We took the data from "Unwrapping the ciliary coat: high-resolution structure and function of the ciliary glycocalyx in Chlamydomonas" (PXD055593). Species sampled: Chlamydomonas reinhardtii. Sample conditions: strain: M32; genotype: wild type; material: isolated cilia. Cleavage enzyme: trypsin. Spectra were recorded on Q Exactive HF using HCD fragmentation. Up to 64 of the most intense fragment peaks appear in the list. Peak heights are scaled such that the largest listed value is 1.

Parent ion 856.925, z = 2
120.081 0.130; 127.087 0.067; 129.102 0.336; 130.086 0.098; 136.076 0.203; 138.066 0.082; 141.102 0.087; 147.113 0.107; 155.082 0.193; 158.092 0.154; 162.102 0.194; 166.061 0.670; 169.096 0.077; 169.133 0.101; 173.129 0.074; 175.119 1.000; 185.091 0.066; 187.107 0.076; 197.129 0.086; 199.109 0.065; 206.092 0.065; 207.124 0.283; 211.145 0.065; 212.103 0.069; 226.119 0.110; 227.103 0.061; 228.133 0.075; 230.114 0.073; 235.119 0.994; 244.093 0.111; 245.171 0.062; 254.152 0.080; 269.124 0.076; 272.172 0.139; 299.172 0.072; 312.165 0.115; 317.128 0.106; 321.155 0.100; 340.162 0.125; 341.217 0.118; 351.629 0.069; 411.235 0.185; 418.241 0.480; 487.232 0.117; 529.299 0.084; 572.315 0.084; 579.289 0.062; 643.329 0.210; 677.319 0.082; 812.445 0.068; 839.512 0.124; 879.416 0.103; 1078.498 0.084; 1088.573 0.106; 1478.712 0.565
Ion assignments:
y1 +R	175.12
y4 +GSV	418.24
y7 +GSD	677.32
y9 +TT	879.42
y16	1478.71
b2 +PH	235.12
y1-NH3	158.09
a2	207.12
PG-CO internal	127.09
PG internal	155.08
SV-H2O internal	169.10
SV internal	187.11
PGG internal	212.10
PGGG internal	269.12
PGGGA internal	340.16
PGGGAF internal	487.23
Imm-F	120.08
Peptide: PHPGGGAFLTTGSDGSVR 0.85
Mods: none
Bond coverage: 5 of 17
Precursor neutral mass: 1711.835 Da
Termini: one end was not made by the enzyme
Order not fixed by the main ion series: P1-H2, P3-L9, G12-D14, G15-V17